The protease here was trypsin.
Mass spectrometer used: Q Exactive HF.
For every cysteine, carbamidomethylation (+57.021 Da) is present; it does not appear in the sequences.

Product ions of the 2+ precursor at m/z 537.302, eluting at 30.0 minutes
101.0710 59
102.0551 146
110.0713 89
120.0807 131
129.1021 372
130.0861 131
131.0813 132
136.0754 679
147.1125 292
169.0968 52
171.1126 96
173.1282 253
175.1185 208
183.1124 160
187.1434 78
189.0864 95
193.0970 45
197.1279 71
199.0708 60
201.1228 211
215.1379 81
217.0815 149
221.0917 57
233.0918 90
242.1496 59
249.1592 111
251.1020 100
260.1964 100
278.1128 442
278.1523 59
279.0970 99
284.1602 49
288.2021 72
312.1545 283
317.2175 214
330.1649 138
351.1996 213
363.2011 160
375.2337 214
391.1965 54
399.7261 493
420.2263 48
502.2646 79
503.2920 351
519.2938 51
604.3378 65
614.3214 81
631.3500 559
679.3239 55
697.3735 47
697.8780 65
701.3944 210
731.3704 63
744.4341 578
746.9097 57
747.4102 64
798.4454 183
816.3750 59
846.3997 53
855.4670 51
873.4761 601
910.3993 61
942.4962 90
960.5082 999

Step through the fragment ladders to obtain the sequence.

Converting the precursor at m/z 537.302 (2+) to neutral mass gives 1072.589 Da.

y ladder, read from the C-terminal end, beginning with water plus a proton (19.018):
y1 175.1185: +156.1007 = R
y2 288.2021: +113.0836 = L/I
y3 375.2337: +87.0316 = S
y4 503.2920: +128.0583 = Q
y5 631.3500: +128.0580 = Q
y6 744.4341: +113.0841 = L/I
y7 873.4761: +129.0420 = E
y8 960.5082: +87.0321 = S
Gap between the last y ion and the whole peptide (MH+): 113.09 = L/I

The b series goes from the N-terminus, and its starting value is a proton (1.007):
b2 201.1228: +200.1155 = a mass that would fit L/I + S, or T + V
b3 330.1649: +129.0421 = E

Calculated mass 1072.588 Da; matched peptide ISELQQSLR. The masses do not tell L from I, so that choice is not read from the ladders.

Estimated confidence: almost certain, 99%
Peak annotations:
y1	175.1185
y2	288.2021
y3	375.2337
y4	503.2920
y5	631.3500
y6	744.4341
y7	873.4761
y8	960.5082
b2	201.1228
b3	330.1649
y5-NH3	614.3214
y7-H2O	855.4670
y8-H2O	942.4962
b2-H2O	183.1124
b3-H2O	312.1545
a2	173.1282
internal SE-CO	189.0864
internal SE-H2O	199.0708
internal SE	217.0815
internal LQ	242.1496
Q immonium	101.0710
E immonium	102.0551